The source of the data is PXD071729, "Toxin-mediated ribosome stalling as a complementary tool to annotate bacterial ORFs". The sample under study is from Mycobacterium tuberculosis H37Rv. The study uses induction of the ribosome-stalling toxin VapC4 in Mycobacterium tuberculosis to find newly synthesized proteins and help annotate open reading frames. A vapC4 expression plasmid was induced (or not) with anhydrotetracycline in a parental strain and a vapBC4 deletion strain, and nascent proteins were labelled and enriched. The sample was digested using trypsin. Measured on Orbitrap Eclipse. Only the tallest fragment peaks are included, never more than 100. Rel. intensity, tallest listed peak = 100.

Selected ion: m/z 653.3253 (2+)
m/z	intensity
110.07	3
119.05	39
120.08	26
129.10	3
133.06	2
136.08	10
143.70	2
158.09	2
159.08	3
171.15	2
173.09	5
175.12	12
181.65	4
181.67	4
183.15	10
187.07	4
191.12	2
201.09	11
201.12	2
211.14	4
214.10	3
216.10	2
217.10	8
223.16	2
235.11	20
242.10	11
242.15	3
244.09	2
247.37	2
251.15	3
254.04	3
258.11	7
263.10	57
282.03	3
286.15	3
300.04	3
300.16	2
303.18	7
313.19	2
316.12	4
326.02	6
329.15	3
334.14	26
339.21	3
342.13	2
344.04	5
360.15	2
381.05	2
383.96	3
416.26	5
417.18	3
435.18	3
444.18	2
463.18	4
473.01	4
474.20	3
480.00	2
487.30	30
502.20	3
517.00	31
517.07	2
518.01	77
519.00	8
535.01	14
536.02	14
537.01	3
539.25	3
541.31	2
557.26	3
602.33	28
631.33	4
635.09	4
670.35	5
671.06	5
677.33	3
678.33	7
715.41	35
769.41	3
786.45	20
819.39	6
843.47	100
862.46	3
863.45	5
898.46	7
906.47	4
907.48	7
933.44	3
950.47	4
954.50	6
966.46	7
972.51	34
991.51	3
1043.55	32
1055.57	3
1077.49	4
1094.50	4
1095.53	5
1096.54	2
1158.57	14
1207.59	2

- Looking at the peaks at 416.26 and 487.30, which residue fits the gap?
  The spacing comes out at 71.04. That corresponds to alanine (A), residue mass 71.04.

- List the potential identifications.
  1. FDAEGALDAIQR	confident, 99%

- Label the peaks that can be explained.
  175.12: y1
303.18: y2
416.26: y3
487.30: y4
602.33: y5
715.41: y6
786.45: y7
843.47: y8
972.51: y9
1043.55: y10
1158.57: y11
263.10: b2
334.14: b3
463.18: b4
158.09: y1-NH3
286.15: y2-NH3
954.50: y9-H2O
502.20: b5-H2O
235.11: a2
435.18: a4
159.08: int. DA-CO
173.09: int. AE-CO
187.07: int. DA
201.09: int. AE
242.15: int. IQ
258.11: int. AEG
300.16: int. ALD
313.19: int. AIQ
316.12: int. DAE
329.15: int. AEGA
120.08: Imm-F